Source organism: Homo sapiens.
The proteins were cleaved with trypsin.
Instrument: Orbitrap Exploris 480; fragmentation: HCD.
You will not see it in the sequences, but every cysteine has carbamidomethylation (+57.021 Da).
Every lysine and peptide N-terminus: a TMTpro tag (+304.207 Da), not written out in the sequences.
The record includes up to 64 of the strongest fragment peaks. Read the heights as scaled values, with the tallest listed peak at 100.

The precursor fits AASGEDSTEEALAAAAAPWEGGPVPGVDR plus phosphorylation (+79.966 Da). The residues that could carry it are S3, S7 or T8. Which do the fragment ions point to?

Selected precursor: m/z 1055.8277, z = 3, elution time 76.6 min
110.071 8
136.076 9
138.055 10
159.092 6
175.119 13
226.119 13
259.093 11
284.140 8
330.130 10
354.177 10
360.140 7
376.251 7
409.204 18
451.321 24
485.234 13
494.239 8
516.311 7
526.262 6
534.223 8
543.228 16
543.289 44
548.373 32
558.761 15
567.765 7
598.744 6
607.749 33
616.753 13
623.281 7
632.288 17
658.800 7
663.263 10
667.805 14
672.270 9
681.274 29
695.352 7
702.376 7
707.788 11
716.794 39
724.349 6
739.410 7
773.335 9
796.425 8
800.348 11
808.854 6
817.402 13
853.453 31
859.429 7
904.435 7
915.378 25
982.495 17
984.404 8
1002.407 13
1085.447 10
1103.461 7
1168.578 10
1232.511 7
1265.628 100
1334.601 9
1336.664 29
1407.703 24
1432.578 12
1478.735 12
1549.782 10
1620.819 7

b5 at 800.348 and b6 at 915.378 will fit S3 but will not fit S7. The ions b5 at 800.348, b6 at 915.378 and b7 at 1002.407 fit S3 and not T8. The answer is S3, corresponding to AAS[+79.9663]GEDSTEEALAAAAAPWEGGPVPGVDR.

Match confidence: 99%
What each peak is: 159.092 immonium W; 175.119 y1; 259.093 int. EE; 284.140 int. PW; 330.130 int. EEA; 360.140 int. TEE; 376.251 b1; 516.311 b3-H3PO4; 526.262 y5-NH3; 543.289 y5; 695.352 y14-H2O++; 702.376 b5-H3PO4; 739.410 y7; 796.425 y8; 800.348 b5; 817.402 b6-H3PO4; 853.453 y9; 904.435 b7-H3PO4; 915.378 b6; 982.495 y10; 984.404 b7-H2O; 1002.407 b7; 1085.447 b8-H2O; 1103.461 b8; 1168.578 y11; 1232.511 b9; 1265.628 y12; 1334.601 b11-H3PO4; 1336.664 y13; 1407.703 y14; 1432.578 b11; 1478.735 y15; 1549.782 y16; 1620.819 y17